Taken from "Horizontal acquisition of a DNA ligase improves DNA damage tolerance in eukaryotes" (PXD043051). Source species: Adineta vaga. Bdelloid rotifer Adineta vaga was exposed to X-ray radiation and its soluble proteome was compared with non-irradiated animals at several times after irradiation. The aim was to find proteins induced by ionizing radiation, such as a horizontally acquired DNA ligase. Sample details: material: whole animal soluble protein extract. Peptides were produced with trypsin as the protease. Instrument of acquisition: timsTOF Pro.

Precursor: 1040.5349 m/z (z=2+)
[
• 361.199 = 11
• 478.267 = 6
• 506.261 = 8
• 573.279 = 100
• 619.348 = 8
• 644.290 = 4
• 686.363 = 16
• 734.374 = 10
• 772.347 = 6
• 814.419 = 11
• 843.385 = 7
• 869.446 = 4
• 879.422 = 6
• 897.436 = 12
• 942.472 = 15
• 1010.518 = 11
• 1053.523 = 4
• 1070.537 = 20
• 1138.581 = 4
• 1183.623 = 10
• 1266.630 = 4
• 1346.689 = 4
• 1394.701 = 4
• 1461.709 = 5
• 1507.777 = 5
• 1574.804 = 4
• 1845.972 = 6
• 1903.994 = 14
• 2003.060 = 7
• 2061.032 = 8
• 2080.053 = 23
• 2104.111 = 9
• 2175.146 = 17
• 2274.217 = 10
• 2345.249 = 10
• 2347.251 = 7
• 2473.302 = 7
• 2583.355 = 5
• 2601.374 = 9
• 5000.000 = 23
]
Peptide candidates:
1. ASSFLLDYIQQQIPDWR, 99%
Monoisotopic mass: 2079.0425 Da | Precursor error: +6.1 ppm | Matched intensity: 70% | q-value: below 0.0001 | Order not shown by the fragments: A1-L5, P14-D15, W16-R17
Explained peaks: 361.20 y2, 478.27 a5, 506.26 b5, 573.28 y4, 619.35 b6, 686.36 y5, 734.37 b7, 814.42 y6, 869.45 a8, 879.42 b8-H2O, 897.44 b8, 942.47 y7, 1010.52 b9, 1053.52 y8-NH3, 1070.54 y8, 1138.58 b10, 1183.62 y9, 1266.63 b11, 1346.69 y10, 1394.70 b12, 1461.71 y11, 1507.78 b13, 1574.80 y12, 1903.99 y15-H2O, 2080.05 parent
Another precursor seems to contribute: DESALQQAVATVGPISVAIDAGHTSFQLYK, 3+, precursor 1039.54. Ions: 644.29 b6, 772.35 b7, 843.39 b8, 2003.06 y19, 2104.11 y20, 2175.15 y21, 2274.22 y22, 2345.25 y23, 2473.30 y24, 2601.37 y25